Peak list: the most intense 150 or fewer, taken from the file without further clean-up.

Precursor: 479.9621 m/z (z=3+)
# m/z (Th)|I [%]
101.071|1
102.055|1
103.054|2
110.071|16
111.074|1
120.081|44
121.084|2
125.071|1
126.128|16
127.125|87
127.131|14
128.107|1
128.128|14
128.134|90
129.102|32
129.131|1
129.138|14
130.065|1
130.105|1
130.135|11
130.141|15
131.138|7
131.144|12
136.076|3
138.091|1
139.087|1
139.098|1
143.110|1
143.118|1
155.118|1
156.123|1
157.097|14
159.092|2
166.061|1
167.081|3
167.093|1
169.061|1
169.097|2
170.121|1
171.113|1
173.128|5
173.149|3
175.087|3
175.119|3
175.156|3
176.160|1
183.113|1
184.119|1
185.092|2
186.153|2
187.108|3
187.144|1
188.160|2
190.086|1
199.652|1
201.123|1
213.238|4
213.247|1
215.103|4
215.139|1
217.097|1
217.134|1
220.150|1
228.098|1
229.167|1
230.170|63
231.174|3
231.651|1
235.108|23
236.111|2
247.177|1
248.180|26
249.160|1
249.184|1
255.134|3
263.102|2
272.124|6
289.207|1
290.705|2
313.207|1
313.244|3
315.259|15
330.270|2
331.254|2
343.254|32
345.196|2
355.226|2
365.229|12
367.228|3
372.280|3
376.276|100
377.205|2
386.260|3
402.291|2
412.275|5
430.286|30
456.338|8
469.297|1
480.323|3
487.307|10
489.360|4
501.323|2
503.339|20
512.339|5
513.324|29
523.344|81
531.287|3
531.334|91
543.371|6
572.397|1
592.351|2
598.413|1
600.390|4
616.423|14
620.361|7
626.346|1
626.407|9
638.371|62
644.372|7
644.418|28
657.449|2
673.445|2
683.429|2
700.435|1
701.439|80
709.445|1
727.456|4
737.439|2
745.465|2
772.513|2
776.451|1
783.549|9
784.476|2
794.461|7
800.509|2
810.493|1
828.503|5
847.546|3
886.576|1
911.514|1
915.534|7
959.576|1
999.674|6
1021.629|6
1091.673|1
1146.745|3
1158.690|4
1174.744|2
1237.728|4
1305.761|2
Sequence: (+229.16)-ISTIGVDFK(+229.16)
Assignment confidence: 99%
Modifications: a TMT 6/10/11-plex tag on the N-terminus and a TMT 6/10/11-plex tag on K9
Chemical formula: C61[13C]8H114N12[15N]2O18
Share of listed intensity explained: 80%
Backbone bonds with an ion: 8 of 8
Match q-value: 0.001
Precursor neutral mass: 1436.864 Da
Cleavage: one end was not made by the enzyme
Residues whose order the peaks leave open: none
Interpreted peaks: imm F (120.081), imm F iso1 (121.084), reporter (126.128), reporter (127.125), reporter (127.131), reporter (128.128), reporter (128.134), int GV-CO (129.102), reporter (129.131), reporter (129.138), reporter (130.135), reporter (130.141), reporter (131.138), reporter (131.144), int IG-CO (143.118), int GV (157.097), int IG (171.113), int VD-CO (187.108), int TI-CO (187.144), int VD (215.103), int TI (215.139), cleaved tag (230.170), cleaved tag iso1 (231.174), int DF-CO (235.108), int DF-CO iso1 (236.111), int DF (263.102), int GVD (272.124), a1 (315.259), b1 (343.254), y1 (376.276), a2 (402.291), b2-H2O (412.275), b2 (430.286), a3 (503.339), b3-H2O (513.324), y2 (523.344), b3 (531.334), a4 (616.423), y3-H2O (620.361), b4-H2O (626.407), y3 (638.371), b4 (644.418), a5 (673.445), b5-H2O (683.429), b5 (701.439), y4 (737.439), a6 (772.513), y5-H2O (776.451), y5 (794.461), b6 (800.509), b7 (915.534)

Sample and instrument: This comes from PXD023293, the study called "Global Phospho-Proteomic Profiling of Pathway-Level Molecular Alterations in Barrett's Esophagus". Sample species: Homo sapiens. The sample: material: esophageal biopsy; multiplexed: Barrett's esophagus, paired adjacent normal and non-Barrett's control biopsies. Enzyme used for proteolysis: trypsin. Data acquired on Q Exactive HF-X. Multiply charged fragments may be listed at their singly charged m/z, since the data were charge-deconvoluted.